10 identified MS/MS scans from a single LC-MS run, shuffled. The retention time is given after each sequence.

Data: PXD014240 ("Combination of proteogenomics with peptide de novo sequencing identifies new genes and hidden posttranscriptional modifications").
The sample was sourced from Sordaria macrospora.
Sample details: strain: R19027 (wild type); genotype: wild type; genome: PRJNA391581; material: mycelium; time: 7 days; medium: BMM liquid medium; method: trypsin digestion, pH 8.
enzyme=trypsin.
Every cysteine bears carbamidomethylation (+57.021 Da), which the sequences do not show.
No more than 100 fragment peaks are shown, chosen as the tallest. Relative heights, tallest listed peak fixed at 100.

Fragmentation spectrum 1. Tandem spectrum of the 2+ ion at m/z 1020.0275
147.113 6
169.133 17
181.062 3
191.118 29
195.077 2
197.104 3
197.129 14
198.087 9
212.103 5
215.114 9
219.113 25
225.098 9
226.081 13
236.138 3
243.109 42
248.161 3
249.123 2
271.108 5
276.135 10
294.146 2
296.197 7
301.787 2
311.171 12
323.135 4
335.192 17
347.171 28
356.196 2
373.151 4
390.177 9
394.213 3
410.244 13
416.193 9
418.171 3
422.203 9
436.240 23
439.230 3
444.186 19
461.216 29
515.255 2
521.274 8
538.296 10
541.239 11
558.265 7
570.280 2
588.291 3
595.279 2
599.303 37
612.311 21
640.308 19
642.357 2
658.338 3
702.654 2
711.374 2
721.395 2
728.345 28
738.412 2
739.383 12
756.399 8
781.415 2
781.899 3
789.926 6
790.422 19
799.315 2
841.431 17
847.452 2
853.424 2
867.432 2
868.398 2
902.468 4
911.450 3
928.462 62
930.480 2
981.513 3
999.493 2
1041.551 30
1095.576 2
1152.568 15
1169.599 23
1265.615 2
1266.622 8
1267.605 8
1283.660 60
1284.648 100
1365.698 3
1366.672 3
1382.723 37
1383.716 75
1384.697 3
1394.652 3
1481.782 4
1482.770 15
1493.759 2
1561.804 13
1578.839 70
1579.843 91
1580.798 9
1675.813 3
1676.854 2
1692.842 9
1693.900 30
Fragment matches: 147.113 = y1, 169.133 = PV-CO internal, 191.118 = a2, 197.129 = PV internal, 212.103 = NP internal, 215.114 = QN-CO internal, 219.113 = b2, 243.109 = QN internal, 248.161 = y2, 276.135 = FQ internal, 296.197 = PVV internal, 311.171 = NPV internal, 335.192 = y3, 347.171 = b3, 356.196 = NQL internal, 390.177 = FQN internal, 436.240 = y4, 439.230 = QNPV internal, 444.186 = b4-NH3, 461.216 = b4, 521.274 = y9^2, 538.296 = PVVNQ internal, 541.239 = b5-NH3, 558.265 = b5, 599.303 = y5, 640.308 = b6-NH3, 728.345 = y6, 739.383 = b7-NH3, 756.399 = b7, 781.415 = y14-NH3^2, 789.926 = y14^2, 841.431 = y7, 853.424 = b8-NH3, 902.468 = y16-NH3^2, 928.462 = y8, 1041.551 = y9, 1152.568 = y10-NH3, 1169.599 = y10, 1266.622 = y11-NH3, 1283.660 = y11, 1365.698 = y12-NH3, 1382.723 = y12, 1481.782 = y13, 1561.804 = y14-NH3, 1578.839 = y14, 1579.843 = y14 iso1
Match: AFQNPVVNQLSLEYTSTK [99%]
RT (min): 66.9

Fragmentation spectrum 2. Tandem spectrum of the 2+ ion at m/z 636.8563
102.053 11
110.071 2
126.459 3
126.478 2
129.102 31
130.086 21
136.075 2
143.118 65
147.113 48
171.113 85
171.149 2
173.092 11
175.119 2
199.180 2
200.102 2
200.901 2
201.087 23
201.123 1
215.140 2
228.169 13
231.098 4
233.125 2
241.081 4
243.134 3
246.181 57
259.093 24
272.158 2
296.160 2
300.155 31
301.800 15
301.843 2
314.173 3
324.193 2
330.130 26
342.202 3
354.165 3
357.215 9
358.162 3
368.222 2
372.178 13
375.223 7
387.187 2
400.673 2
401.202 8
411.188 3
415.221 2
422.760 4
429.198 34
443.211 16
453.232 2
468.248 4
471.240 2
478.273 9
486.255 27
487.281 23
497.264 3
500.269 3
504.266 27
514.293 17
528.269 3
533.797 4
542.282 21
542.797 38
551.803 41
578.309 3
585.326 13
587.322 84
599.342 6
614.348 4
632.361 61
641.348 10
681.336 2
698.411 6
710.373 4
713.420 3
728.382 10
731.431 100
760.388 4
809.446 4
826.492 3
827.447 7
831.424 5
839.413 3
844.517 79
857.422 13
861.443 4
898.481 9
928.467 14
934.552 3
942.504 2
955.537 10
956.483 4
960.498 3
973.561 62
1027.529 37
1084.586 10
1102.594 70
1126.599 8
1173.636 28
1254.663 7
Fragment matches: 129.102 = y1-H2O, 130.086 = y1-NH3, 143.118 = a2, 147.113 = y1, 171.113 = b2, 173.092 = AE-CO internal, 201.087 = AE internal, 215.140 = EI-CO internal, 228.169 = y2-H2O, 231.098 = EE-CO internal, 241.081 = EE-H2O internal, 243.134 = EI internal, 246.181 = y2, 259.093 = EE internal, 272.158 = a3, 300.155 = b3, 324.193 = EIV-H2O internal, 330.130 = AEE internal, 342.202 = EIV internal, 354.165 = EEI-H2O internal, 357.215 = y3-H2O, 358.162 = EEV internal, 372.178 = EEI internal, 375.223 = y3, 387.187 = KEE internal, 401.202 = a4, 411.188 = b4-H2O, 422.760 = y7^2, 429.198 = b4, 443.211 = AEEI internal, 478.273 = y8-H2O^2, 486.255 = y4-H2O, 487.281 = y8^2, 504.266 = y4, 542.282 = b5, 542.797 = y9-H2O^2, 551.803 = y9^2, 587.322 = y10^2, 614.348 = y5-H2O, 632.361 = y5, 641.348 = b6, 713.420 = y6-H2O, 731.431 = y6, 844.517 = y7, 898.481 = b8, 955.537 = y8-H2O, 973.561 = y8, 1027.529 = b9, 1084.586 = y9-H2O, 1102.594 = y9, 1126.599 = b10, 1173.636 = y10
Match: VAEEIVKEEVK [99%]
RT (min): 22.1

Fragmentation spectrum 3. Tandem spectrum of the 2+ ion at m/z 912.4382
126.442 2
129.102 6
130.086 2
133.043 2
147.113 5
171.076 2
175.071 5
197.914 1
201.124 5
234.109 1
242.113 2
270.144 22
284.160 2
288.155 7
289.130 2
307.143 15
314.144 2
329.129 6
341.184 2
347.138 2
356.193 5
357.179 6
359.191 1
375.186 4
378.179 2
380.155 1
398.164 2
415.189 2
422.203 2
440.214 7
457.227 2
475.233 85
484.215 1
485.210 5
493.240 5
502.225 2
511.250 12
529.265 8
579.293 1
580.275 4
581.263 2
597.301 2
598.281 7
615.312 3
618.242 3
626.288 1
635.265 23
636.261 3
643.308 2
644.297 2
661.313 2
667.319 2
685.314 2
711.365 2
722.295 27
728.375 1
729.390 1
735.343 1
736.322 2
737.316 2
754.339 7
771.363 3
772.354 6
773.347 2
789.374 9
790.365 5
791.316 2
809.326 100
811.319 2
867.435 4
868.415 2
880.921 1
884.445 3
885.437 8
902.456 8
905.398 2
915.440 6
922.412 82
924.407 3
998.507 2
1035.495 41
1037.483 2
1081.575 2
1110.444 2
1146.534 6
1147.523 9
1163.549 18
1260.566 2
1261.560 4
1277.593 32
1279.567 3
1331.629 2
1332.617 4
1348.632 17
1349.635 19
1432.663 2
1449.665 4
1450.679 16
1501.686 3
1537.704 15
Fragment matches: 129.102 = y1-H2O, 130.086 = y1-NH3, 133.043 = imm(C(cam)), 147.113 = y1, 175.071 = b2, 201.124 = SL internal, 270.144 = b3-H2O, 288.155 = b3, 289.130 = y2-H2O, 307.143 = y2, 314.144 = ANQ internal, 329.129 = CPA internal, 356.193 = NQI internal, 357.179 = b4-H2O, 375.186 = b4, 378.179 = y3, 475.233 = y4, 529.265 = b6-H2O, 618.242 = y5-NH3, 635.265 = y5, 643.308 = b7-H2O, 661.313 = b7, 722.295 = y6, 771.363 = b8-H2O, 789.374 = b8, 791.316 = y7-H2O, 809.326 = y7, 884.445 = b9-H2O, 885.437 = b9-NH3, 902.456 = b9, 922.412 = y8, 998.507 = b10-NH3, 1035.495 = y9, 1146.534 = y10-NH3, 1163.549 = y10, 1260.566 = y11-NH3, 1277.593 = y11, 1331.629 = b13-H2O, 1332.617 = b13-NH3, 1348.632 = y12, 1349.635 = b13, 1432.663 = y13-NH3
Match: SSLSTANQIISSCPACK [99%]
RT (min): 40.1

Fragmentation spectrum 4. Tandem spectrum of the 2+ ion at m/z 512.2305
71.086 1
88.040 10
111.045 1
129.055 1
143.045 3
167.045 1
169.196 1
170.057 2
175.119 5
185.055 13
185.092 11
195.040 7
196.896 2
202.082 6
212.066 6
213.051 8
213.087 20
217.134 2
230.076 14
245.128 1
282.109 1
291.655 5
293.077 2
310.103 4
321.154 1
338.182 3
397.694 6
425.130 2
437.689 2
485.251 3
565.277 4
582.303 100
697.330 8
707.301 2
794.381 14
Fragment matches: 88.040 = a1, 175.119 = y1, 185.092 = PD-CO internal, 202.082 = a2, 212.066 = b2-H2O, 213.051 = b2-NH3, 213.087 = PD internal, 217.134 = PF-CO internal, 230.076 = b2, 245.128 = PF internal, 291.655 = y4^2, 310.103 = b3-NH3, 321.154 = y2-NH3, 338.182 = y2, 397.694 = y6^2, 425.130 = b4-NH3, 485.251 = y3, 565.277 = y4-NH3, 582.303 = y4, 697.330 = y5, 794.381 = y6
Match: DNPDPFYR [99%]
RT (min): 35.0

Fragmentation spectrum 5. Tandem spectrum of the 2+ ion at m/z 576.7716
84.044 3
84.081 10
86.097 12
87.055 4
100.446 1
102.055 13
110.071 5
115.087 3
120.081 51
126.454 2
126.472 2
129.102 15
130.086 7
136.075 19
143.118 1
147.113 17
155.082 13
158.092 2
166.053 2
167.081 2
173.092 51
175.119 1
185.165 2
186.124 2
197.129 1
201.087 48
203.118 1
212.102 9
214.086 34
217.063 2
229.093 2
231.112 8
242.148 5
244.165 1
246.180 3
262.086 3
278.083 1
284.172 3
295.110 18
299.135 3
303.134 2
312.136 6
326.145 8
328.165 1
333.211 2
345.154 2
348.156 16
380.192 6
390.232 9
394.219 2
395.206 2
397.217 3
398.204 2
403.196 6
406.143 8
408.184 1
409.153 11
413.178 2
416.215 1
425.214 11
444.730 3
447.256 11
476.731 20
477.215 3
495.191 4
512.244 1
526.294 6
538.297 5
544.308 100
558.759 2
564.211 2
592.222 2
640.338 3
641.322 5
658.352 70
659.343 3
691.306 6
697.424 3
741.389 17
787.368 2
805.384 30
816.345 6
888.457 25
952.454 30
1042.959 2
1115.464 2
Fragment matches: 84.044 = imm(E-H2O), 84.081 = imm(K-NH3), 87.055 = imm(N), 102.055 = imm(E), 120.081 = imm(F), 129.102 = y1-H2O, 130.086 = y1-NH3, 147.113 = y1, 155.082 = PG internal, 173.092 = a2, 201.087 = b2, 212.102 = NP internal, 246.180 = y2, 262.086 = M[+15.9949]N internal, 295.110 = FM[+15.9949] internal, 299.135 = PGGS internal, 326.145 = NPGG internal, 333.211 = y3, 348.156 = b3, 390.232 = y4, 398.204 = PGGSV internal, 403.196 = y8^2, 409.153 = FM[+15.9949]N internal, 444.730 = y9-CH4SO^2, 447.256 = y5, 476.731 = y9^2, 495.191 = b4, 526.294 = y6-H2O, 544.308 = y6, 640.338 = y7-H2O, 641.322 = y7-NH3, 658.352 = y7, 741.389 = y8-CH4SO, 787.368 = y8-H2O, 805.384 = y8, 888.457 = y9-CH4SO, 952.454 = y9
Match: AEFM[+15.9949]NPGGSVK [99%]
RT (min): 18.1

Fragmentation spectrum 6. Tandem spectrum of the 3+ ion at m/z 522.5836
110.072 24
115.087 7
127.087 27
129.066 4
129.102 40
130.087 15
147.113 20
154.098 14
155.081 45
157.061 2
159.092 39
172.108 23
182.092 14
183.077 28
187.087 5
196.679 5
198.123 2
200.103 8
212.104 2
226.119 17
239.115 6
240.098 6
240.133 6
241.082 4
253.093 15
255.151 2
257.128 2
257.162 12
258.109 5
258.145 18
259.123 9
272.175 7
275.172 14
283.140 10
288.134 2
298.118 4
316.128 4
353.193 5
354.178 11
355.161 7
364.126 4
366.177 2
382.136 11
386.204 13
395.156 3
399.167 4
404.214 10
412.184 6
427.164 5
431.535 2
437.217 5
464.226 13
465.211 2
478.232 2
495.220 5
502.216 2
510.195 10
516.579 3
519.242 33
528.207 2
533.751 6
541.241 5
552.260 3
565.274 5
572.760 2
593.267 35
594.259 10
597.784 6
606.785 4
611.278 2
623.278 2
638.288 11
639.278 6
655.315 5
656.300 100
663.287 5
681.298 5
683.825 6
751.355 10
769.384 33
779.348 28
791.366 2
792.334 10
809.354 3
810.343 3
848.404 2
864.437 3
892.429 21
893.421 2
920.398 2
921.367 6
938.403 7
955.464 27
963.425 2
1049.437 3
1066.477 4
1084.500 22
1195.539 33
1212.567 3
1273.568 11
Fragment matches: 110.072 = imm(H), 127.087 = GP-CO internal, 129.066 = AG internal, 129.102 = y1-H2O, 130.087 = y1-NH3, 147.113 = y1, 155.081 = GP internal, 159.092 = imm(W), 172.108 = a2, 182.092 = b2-H2O, 183.077 = b2-NH3, 198.123 = PQ-CO internal, 200.103 = b2, 226.119 = PQ internal, 239.115 = b3-H2O, 240.098 = b3-NH3, 253.093 = HD internal, 257.128 = b3, 257.162 = y2-H2O, 258.109 = QE internal, 258.145 = y2-NH3, 275.172 = y2, 283.140 = GPQ internal, 288.134 = EW-CO internal, 298.118 = EW-H2O internal, 316.128 = EW internal, 354.178 = b4, 355.161 = PQE internal, 364.126 = HDE-H2O internal, 366.177 = IHD internal, 382.136 = HDE internal, 386.204 = y3-H2O, 404.214 = y3, 412.184 = GPQE internal, 464.226 = b5-H2O, 465.211 = b5-NH3, 478.232 = y7^2, 495.220 = IHDE internal, 502.216 = y4-NH3, 510.195 = HDEQ internal, 516.579 = prec-H2O^3, 519.242 = y4, 533.751 = y8-H2O^2, 541.241 = PQEW internal, 552.260 = WIHD internal, 572.760 = b10-H2O^2, 593.267 = b6-H2O, 597.784 = y9-H2O^2, 606.785 = y9^2, 611.278 = b6, 638.288 = y5-H2O, 639.278 = y5-NH3, 655.315 = y10^2, 656.300 = y5, 683.825 = y11^2, 769.384 = y6, 779.348 = b7-H2O, 892.429 = b8-H2O, 893.421 = b8-NH3, 955.464 = y7, 1084.500 = y8, 1195.539 = y9-NH3, 1212.567 = y9, 1273.568 = b11-H2O
Match: QAGPQEWIHDEQK [99%]
RT (min): 27.6

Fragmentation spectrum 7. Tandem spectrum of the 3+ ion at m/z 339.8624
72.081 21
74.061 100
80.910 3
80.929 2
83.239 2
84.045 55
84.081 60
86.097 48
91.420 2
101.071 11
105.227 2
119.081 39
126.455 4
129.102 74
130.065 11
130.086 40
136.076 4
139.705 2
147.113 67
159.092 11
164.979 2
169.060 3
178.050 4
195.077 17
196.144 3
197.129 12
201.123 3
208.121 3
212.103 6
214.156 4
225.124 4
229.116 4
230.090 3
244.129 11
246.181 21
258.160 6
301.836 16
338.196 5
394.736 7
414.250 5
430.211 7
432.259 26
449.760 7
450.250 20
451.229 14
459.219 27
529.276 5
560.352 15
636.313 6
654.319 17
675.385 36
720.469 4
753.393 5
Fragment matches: 72.081 = imm(V), 74.061 = y1^2, 84.045 = imm(Q-NH3), 84.081 = imm(K-NH3), 86.097 = imm(L/I), 101.071 = imm(Q), 129.102 = y1-H2O, 130.086 = y1-NH3, 147.113 = y1, 159.092 = imm(W), 201.123 = LD-CO internal, 208.121 = y3-NH3^2, 212.103 = b2-H2O, 229.116 = LD internal, 244.129 = DK internal, 246.181 = y2, 338.196 = y5^2, 394.736 = y6^2, 414.250 = y3-H2O, 430.211 = DKW internal, 432.259 = y3, 449.760 = y7-H2O^2, 450.250 = y7-NH3^2, 529.276 = DKWV internal, 560.352 = y4, 675.385 = y5
Match: TQLDKWVK [98%]
RT (min): 21.4

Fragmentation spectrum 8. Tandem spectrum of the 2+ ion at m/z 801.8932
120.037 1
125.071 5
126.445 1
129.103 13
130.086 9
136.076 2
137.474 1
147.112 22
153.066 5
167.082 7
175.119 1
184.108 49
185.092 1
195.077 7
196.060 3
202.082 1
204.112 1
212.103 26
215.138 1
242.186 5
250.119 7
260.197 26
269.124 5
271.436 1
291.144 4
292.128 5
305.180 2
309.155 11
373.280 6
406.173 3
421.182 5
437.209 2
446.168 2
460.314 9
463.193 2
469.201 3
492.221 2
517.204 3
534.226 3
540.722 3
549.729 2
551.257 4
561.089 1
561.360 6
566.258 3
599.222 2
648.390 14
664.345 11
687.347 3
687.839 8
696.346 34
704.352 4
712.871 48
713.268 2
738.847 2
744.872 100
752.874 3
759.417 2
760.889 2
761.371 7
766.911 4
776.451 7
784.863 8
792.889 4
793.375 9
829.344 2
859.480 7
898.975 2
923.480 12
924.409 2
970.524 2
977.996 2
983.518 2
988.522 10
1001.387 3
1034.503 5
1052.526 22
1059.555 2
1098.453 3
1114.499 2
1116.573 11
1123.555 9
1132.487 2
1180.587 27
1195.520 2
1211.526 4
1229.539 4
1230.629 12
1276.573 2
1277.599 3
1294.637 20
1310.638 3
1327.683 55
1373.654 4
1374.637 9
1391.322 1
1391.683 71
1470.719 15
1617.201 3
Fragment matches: 129.103 = y1-H2O, 130.086 = y1-NH3, 147.112 = y1, 184.108 = a2, 195.077 = b2-NH3, 212.103 = b2, 242.186 = y2-H2O, 260.197 = y2, 269.124 = PNG internal, 291.144 = b3-H2O, 292.128 = b3-NH3, 309.155 = b3, 373.280 = y3, 406.173 = b4-NH3, 460.314 = y4, 463.193 = b5-NH3, 469.201 = PNGAE internal, 534.226 = b6-NH3, 551.257 = b6, 561.360 = y5, 566.258 = PPNGAE internal, 648.390 = y6, 664.345 = y13-CH4SO^2, 687.347 = y13-H2O^2, 687.839 = y13-NH3^2, 696.346 = y13^2, 712.871 = y14-CH4SO^2, 744.872 = y14^2, 759.417 = y7-NH3, 776.451 = y7, 792.889 = prec-H2O^2, 793.375 = prec-NH3^2, 923.480 = y8, 1052.526 = y9, 1123.555 = y10, 1180.587 = y11, 1230.629 = y12-CH4SO, 1277.599 = y12-NH3, 1294.637 = y12, 1327.683 = y13-CH4SO, 1391.683 = y13, 1470.719 = y14-H2O
Match: NPPNGAEM[+15.9949]QSTSILK [99%]
RT (min): 26.6

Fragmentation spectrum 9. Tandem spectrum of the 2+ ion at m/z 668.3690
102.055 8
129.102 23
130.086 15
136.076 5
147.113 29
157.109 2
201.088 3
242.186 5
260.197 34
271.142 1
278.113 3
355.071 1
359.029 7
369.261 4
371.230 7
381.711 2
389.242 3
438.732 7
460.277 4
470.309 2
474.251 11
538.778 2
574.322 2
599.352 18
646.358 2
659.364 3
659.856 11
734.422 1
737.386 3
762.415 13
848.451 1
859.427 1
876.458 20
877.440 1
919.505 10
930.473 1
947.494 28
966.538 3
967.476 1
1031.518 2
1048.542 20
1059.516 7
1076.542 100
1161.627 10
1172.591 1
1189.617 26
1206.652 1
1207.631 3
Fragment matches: 102.055 = imm(E), 129.102 = y1-H2O, 130.086 = y1-NH3, 136.076 = imm(Y), 147.113 = y1, 201.088 = AE internal, 242.186 = y2-H2O, 260.197 = y2, 278.113 = YN internal, 369.261 = b3, 371.230 = y3-H2O, 381.711 = b6^2, 389.242 = y3, 438.732 = b7^2, 460.277 = y4, 470.309 = b4, 474.251 = b8^2, 538.778 = b9^2, 574.322 = y5, 599.352 = b5, 659.364 = prec-H2O^2, 659.856 = prec-NH3^2, 734.422 = a6, 737.386 = y6, 762.415 = b6, 859.427 = b7-NH3, 876.458 = b7, 919.505 = a8, 930.473 = b8-NH3, 947.494 = b8, 967.476 = y8, 1048.542 = a9, 1059.516 = b9-NH3, 1076.542 = b9, 1161.627 = a10, 1172.591 = b10-NH3, 1189.617 = b10
Match: RLVTEYNAELK [99%]
RT (min): 24.3

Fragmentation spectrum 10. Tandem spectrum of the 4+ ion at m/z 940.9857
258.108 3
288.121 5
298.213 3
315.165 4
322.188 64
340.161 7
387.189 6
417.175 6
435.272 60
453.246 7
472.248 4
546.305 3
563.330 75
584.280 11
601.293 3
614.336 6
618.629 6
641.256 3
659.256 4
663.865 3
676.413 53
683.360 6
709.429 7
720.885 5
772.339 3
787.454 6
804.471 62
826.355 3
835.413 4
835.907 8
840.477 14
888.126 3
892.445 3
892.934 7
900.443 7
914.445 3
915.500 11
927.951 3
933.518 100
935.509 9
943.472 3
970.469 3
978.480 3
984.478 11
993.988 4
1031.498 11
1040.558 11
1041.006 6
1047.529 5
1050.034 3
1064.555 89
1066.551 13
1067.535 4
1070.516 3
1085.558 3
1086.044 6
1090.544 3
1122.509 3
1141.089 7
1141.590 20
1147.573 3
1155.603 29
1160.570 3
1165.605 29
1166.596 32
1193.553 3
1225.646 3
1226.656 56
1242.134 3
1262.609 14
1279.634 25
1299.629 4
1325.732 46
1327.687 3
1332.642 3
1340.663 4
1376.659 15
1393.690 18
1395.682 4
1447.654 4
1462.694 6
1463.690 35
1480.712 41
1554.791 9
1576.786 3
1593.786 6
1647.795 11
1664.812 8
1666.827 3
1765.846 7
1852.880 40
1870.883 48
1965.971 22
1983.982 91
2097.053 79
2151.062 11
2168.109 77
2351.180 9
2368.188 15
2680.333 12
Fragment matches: 258.108 = EQ internal, 288.121 = TDA internal, 298.213 = IIA internal, 315.165 = NSI internal, 322.188 = y2, 340.161 = PNQ internal, 387.189 = VTDA internal, 417.175 = SNNT internal, 435.272 = y3, 453.246 = PNQL internal, 546.305 = y4-NH3, 563.330 = y4, 676.413 = y5, 709.429 = b6, 787.454 = y6-NH3, 804.471 = y6, 835.413 = b15^2, 840.477 = b7, 892.445 = b16^2, 915.500 = y7-H2O, 933.518 = y7, 943.472 = b26^3, 1047.529 = y8-NH3, 1064.555 = y8, 1141.089 = b21^2, 1147.573 = y9-H2O, 1155.603 = b10, 1165.605 = y9, 1226.656 = b11, 1262.609 = y10-NH3, 1279.634 = y10, 1325.732 = b12, 1340.663 = b25-NH3^2, 1376.659 = y11-NH3, 1393.690 = y11, 1462.694 = y12-H2O, 1463.690 = y12-NH3, 1480.712 = y12, 1554.791 = b14, 1576.786 = y13-NH3, 1593.786 = y13, 1647.795 = y14-NH3, 1664.812 = y14, 1765.846 = b16-H2O, 1852.880 = b17-H2O, 1870.883 = b17, 1965.971 = b18-H2O, 1983.982 = b18, 2097.053 = b19, 2151.062 = b20-NH3, 2168.109 = b20, 2351.180 = b22-NH3, 2368.188 = b22, 2680.333 = b25-NH3
Match: KKPNQLMVTDAVNDDNSIIALSNNTMEQLQLFR [90%]
RT (min): 85.0